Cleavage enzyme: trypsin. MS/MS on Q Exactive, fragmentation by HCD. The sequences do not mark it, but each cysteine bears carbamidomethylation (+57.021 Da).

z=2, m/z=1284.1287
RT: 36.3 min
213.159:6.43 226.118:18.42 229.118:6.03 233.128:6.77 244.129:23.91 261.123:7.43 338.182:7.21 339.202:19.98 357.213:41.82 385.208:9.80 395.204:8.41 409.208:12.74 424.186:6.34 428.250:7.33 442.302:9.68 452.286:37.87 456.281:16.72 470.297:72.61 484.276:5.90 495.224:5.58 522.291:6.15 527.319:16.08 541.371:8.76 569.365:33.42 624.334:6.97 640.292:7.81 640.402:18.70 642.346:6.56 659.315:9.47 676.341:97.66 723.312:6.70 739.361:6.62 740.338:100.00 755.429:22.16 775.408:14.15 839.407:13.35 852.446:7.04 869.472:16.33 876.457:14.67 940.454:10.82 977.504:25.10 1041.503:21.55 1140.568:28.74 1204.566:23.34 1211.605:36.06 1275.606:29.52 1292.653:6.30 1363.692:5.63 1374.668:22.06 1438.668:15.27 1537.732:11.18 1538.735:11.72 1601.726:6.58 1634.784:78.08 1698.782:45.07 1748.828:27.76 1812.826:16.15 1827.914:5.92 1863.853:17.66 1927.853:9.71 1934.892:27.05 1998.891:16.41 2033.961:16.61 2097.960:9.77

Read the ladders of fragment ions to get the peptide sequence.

Taking the precursor at m/z 1284.1287 with its charge of 2+, we get a neutral mass of 2566.243 Da.

The y series goes from the C-terminus, and its starting value is water plus a proton (19.018):
y2 338.182: +319.164 = a gap that could be R + Y
y 740.338: +402.156 = an unassigned stretch
y 839.407: +99.069 = V
y 940.454: +101.047 = T
y 1041.503: +101.049 = T
y 1204.566: +163.063 = Y
y 1275.606: +71.040 = A
y 1438.668: +163.062 = Y
y 1601.726: +163.058 = Y
y 1698.782: +97.056 = P
y 1812.826: +114.044 = N
y 1927.853: +115.027 = D
y 1998.891: +71.038 = A
y 2097.960: +99.069 = V
Spacing between the final y ion and MH+: 469.29 = an unassigned stretch

b ladder, read from the N-terminal end, beginning with a proton (1.007):
b2 229.118: +228.111 = a gap that could be D + L/I, or E + V, or M + P
b3 357.213: +128.095 = K
b4 470.297: +113.084 = L/I
b5 569.365: +99.068 = V
b6 640.402: +71.037 = A
b7 755.429: +115.027 = D
b8 869.472: +114.043 = N
b 1292.653: +423.181 = an unassigned stretch
b 1363.692: +71.039 = A
b 1827.914: +464.222 = an unassigned stretch

From these steps alone: <gap 228.111>KLVADNPYYAYTTV<gap 402.156><gap 319.164>. Read L as L or I.

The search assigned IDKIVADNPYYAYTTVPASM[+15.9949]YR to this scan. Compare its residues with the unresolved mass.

ID weighs 228.111, for the gap of 228.111.
PASM[+15.9949] weighs 402.157, for the gap of 402.156.
YR weighs 319.164, for the gap of 319.164.
Calculated mass 2566.241 Da; observed 2566.243 Da.

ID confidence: near certain
Fragment matches:
* 213.159 = internal IV
* 229.118 = b2
* 233.128 = internal PY-28
* 244.129 = internal DK
* 261.123 = internal PY
* 338.182 = y2
* 339.202 = b3-18
* 357.213 = b3
* 424.186 = internal PYY
* 442.302 = a4
* 452.286 = b4-18
* 456.281 = internal DKIV
* 470.297 = b4
* 495.224 = internal PYYA
* 541.371 = a5
* 569.365 = b5
* 640.402 = b6
* 676.341 = y6-64
* 723.312 = y6-17
* 740.338 = y6
* 755.429 = b7
* 775.408 = y7-64
* 839.407 = y7
* 852.446 = b8-17
* 869.472 = b8
* 876.457 = y8-64
* 940.454 = y8
* 977.504 = y9-64
* 1041.503 = y9
* 1140.568 = y10-64
* 1204.566 = y10
* 1211.605 = y11-64
* 1275.606 = y11
* 1292.653 = b11
* 1363.692 = b12
* 1374.668 = y12-64
* 1438.668 = y12
* 1537.732 = y13-64
* 1538.735 = y13-64 M+1
* 1601.726 = y13
* 1634.784 = y14-64
* 1698.782 = y14
* 1748.828 = y15-64
* 1812.826 = y15
* 1827.914 = b16
* 1863.853 = y16-64
* 1927.853 = y16
* 1934.892 = y17-64
* 1998.891 = y17
* 2033.961 = y18-64
* 2097.960 = y18